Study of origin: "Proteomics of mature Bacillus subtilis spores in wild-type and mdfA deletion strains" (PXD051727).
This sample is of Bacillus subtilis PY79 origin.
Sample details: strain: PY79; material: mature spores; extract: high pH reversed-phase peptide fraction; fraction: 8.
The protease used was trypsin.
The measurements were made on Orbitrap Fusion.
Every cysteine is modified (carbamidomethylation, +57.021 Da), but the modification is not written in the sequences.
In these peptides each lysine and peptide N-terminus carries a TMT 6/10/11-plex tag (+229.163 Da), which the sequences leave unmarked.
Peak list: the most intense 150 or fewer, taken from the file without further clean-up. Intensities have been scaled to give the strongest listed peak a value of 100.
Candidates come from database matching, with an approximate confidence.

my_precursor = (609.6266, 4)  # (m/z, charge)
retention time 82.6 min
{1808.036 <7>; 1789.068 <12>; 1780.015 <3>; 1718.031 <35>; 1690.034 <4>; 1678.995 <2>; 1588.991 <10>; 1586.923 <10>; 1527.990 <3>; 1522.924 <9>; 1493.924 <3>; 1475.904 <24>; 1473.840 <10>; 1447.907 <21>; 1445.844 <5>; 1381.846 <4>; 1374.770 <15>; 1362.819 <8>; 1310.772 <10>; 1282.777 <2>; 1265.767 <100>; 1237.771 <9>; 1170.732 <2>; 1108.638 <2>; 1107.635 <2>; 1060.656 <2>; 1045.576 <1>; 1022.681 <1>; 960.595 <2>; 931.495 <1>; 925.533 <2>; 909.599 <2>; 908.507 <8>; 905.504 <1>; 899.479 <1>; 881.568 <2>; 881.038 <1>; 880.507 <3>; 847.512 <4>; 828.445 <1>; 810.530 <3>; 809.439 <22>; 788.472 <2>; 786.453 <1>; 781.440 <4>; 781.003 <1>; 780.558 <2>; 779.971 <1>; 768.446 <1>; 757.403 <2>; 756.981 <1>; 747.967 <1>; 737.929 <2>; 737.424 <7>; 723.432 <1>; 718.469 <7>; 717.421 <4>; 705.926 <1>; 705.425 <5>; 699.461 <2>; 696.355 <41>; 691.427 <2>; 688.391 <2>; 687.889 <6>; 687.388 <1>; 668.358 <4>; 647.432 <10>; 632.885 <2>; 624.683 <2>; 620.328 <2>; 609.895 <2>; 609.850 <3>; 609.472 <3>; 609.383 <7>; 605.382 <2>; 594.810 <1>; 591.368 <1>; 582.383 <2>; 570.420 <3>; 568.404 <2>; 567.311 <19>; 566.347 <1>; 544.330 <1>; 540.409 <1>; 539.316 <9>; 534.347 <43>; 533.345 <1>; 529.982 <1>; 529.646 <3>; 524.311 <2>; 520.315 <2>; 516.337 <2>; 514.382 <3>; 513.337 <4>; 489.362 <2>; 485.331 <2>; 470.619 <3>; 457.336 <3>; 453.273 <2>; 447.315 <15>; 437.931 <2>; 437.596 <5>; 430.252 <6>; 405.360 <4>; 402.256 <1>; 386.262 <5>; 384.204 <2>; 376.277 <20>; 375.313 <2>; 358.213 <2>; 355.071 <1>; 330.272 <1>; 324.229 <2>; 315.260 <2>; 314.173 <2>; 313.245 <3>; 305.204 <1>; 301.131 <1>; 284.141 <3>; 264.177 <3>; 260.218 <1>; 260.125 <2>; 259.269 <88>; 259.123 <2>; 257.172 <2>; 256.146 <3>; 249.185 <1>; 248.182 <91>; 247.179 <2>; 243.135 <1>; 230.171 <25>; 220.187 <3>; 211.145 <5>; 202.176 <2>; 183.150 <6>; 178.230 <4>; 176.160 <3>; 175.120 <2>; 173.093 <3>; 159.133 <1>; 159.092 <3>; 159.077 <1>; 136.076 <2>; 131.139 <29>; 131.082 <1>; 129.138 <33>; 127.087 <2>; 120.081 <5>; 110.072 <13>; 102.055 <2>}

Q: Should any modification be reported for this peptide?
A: The answer is no.

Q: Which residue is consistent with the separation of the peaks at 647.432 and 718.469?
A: That is a gap of 71.037, so it matches alanine (A) (residue mass 71.037).

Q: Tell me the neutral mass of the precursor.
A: 2434.477 Da [(m/z − 1.00728) × 4].

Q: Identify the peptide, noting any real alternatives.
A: EAHELVKPILEAISAK
Chance of being right: 99%
Could also be: none found

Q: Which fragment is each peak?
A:
y1	376.277
y2	447.315
y3	534.347
y4	647.432
y5	718.469
y6	847.512
y7	960.595
y9	1170.732
y10	1527.990
b2	430.252
b3	567.311
b4	696.355
b5	809.439
b6	908.507
b7	1265.767
b8	1362.819
b9	1475.904
b10	1588.991
b11	1718.031
b12	1789.068
y3-H2O	516.337
a2	402.256
a3	539.316
a4	668.358
a5	781.440
a6	880.507
a7	1237.771
a9	1447.907
a11	1690.034
int SA-CO	131.082
int SA	159.077
int PI-CO	183.150
int PI	211.145
int EL	243.135
int LEA	314.173
int PIL	324.229
int PILE	453.273
int VK	457.336
int PILEA	524.311
int KPI	568.404
int LVK	570.420
int ELVK	699.461
imm. E	102.055
imm. H	110.072
whole tag	230.171
reporter	129.138
reporter	131.139

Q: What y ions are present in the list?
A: y1, y2, y3, y4, y5, y6, y7, y9 and y10.